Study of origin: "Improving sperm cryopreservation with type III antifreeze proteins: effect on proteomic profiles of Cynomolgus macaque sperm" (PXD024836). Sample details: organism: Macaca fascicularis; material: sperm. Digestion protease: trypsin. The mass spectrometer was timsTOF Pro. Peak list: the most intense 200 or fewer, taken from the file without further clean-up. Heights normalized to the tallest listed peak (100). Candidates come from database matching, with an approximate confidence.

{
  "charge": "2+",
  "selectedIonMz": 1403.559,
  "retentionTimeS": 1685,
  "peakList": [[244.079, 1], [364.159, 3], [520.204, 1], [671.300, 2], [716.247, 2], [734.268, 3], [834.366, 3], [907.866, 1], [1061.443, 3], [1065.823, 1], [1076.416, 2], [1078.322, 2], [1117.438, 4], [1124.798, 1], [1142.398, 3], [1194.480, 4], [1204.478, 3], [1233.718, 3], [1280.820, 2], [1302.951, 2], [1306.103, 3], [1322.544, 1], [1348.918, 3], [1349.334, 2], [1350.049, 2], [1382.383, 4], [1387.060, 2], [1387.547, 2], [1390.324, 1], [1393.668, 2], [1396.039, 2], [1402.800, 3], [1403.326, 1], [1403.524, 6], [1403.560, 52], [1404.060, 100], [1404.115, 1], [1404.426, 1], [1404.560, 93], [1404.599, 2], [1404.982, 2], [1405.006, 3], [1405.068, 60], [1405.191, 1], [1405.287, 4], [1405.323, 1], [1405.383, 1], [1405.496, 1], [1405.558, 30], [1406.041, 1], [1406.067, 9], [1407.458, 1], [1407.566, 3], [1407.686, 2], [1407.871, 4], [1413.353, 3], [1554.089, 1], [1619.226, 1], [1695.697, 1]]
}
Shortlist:
  TDVSGNC[Carbamidomethyl]GIGDSGYTQC[Carbamidomethyl]EADNLQC[Carbamidomethyl]GK - 60%
Measured neutral mass: 2805.103 Da
Peak assignments:
364.159  y3+
734.268  b7+
834.366  y7+
1076.416  b11+
1194.480  y10+
1322.544  y11+
1403.560  p++
1404.060  p++ isotope
1404.560  p++ 2nd isotope